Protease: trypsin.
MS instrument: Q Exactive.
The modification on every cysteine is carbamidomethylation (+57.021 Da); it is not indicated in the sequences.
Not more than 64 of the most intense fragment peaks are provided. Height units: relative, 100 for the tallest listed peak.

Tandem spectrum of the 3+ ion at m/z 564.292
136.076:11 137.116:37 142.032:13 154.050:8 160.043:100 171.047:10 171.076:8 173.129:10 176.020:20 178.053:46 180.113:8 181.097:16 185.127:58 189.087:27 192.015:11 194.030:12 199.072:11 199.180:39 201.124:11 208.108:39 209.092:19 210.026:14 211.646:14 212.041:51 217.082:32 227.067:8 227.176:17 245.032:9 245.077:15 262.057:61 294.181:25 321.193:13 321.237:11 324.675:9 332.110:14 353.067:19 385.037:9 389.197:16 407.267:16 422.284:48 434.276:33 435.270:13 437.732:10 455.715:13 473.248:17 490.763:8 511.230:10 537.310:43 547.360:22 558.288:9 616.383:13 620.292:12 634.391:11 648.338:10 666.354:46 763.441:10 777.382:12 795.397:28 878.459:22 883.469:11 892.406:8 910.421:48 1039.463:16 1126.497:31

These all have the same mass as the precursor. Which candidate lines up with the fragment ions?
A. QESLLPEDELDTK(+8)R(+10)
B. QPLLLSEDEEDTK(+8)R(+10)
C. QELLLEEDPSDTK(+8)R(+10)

Candidate B: QPLLLSEDEEDTK(+8)R(+10). Tally of matched b and y ions: 5 for A, 12 for B and 5 for C.

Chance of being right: 0.99
Annotation: 185.127 y1, 422.284 y3, 910.421 y7, 666.354 y5, 537.310 y4, 208.108 b2-H2O, 199.180 internal-LL-CO, 434.276 b4-H2O, 217.082 internal-SE, 1126.497 y9, 795.397 y6, 189.087 internal-SE-CO, 878.459 b8-H2O, 547.360 b5-H2O, 209.092 b2-NH3, 227.176 internal-LL, 389.197 y6-H2O 2+, 1039.463 y8, 245.077 internal-ED, 211.646 y3 2+, 332.110 internal-SED, 321.193 b3-H2O, 455.715 y7 2+, 620.292 y10 2+, 777.382 y6-H2O, 321.237 y2, 634.391 b6-H2O, 201.124 internal-LS, 199.072 internal-SE-H2O, 173.129 internal-LS-CO, 648.338 y5-H2O, 511.230 y8-H2O 2+, 763.441 b7-H2O, 324.675 y5-H2O 2+, 558.288 precursor-H2O 3+, 892.406 y7-H2O, 227.067 internal-ED-H2O